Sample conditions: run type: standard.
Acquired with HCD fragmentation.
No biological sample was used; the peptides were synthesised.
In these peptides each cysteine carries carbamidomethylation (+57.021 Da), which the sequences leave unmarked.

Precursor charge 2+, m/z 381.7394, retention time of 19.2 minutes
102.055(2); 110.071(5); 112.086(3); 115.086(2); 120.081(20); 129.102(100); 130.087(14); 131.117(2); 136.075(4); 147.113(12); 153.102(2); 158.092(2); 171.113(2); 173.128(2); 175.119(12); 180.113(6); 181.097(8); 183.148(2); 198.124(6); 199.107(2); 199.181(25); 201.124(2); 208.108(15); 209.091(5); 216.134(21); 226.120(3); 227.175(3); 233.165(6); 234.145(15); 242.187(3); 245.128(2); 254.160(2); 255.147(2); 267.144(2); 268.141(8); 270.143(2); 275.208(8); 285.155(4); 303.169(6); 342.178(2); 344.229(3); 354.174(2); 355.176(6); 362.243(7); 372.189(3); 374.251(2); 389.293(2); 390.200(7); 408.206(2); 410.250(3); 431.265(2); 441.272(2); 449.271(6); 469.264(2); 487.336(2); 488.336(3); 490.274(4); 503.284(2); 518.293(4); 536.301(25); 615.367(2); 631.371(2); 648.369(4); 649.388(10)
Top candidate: ILSSKSK - confident
Modified residues: none
Formula: C33H63N9O11
Mass error: -0.6 ppm
Backbone bonds with an ion: 6 of 6
Stretches of unproven order: none
Peak assignments:
| m/z | ion |
|---|---|
| 147.113 | y(1) +K |
| 234.145 | y(2) +S |
| 362.243 | y(3) +K |
| 449.271 | y(4) +S |
| 536.301 | y(5) +S |
| 649.388 | y(6) +L |
| 227.175 | b(2) +IL |
| 129.102 | y(1)-H2O |
| 130.087 | y(1)-NH3 |
| 216.134 | y(2)-H2O |
| 344.229 | y(3)-H2O |
| 431.265 | y(4)-H2O |
| 518.293 | y(5)-H2O |
| 631.371 | y(6)-H2O |
| 199.181 | a(2) |
| 285.155 | int. SSK-H2O |
| 303.169 | int. SSK |
| 390.200 | int. SSKS |